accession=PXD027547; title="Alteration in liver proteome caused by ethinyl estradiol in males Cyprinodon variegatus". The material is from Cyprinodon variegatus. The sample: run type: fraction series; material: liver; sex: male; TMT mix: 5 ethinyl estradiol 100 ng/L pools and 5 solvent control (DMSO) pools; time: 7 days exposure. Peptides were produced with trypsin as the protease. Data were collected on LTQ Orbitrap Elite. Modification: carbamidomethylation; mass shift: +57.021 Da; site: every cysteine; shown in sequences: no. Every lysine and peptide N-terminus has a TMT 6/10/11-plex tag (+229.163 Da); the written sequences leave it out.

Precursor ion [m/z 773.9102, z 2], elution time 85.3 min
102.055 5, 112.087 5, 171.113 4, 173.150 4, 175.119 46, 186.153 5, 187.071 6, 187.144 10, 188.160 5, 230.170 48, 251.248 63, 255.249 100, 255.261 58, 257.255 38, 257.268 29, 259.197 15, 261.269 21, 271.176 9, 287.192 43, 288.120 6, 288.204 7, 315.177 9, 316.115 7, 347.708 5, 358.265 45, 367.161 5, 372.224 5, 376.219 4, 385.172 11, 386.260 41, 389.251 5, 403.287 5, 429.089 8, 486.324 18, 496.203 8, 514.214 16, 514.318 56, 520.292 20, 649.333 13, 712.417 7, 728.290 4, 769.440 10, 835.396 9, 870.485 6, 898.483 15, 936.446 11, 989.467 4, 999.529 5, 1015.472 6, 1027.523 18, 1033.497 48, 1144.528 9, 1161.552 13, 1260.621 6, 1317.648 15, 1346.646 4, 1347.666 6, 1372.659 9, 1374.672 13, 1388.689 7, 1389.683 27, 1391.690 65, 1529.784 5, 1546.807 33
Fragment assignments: y1 +R 175.12; y2 +L 288.20; y3 +T 389.25; y4 +M 520.29; y5 +E 649.33; y7 +GE 835.40; y8 +T 936.45; y9 +P 1033.50; y10 +Q 1161.55; y11 +V 1260.62; b1 +G 287.19; b2 +V 386.26; b3 +Q 514.32; b5 +PT 712.42; b6 +G 769.44; b7 +E 898.48; b8 +E 1027.52; y2-NH3 271.18; y3-NH3 372.22; y10-NH3 1144.53; a1 259.20; a2 358.27; a3 486.32; a7 870.49; a8 999.53; precursor 1546.81; GE internal 187.07; TGE internal 288.12; GEE internal 316.12; PTGE internal 385.17; PTGEE internal 514.21; Imm-E 102.06; Imm-R-NH3 112.09; intact tag 230.17
Putative peptide: GVQPTGEEMTLR (0.99)
Modified residues: only the fixed ones
Formula: C62[13C]4H112N17[15N]O22S
Error: +2.2 ppm
Intensity explained: 53%
Cleavages seen: 11 of 11
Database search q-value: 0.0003
Neutral mass: 1545.806 Da
Residues whose order the peaks leave open: none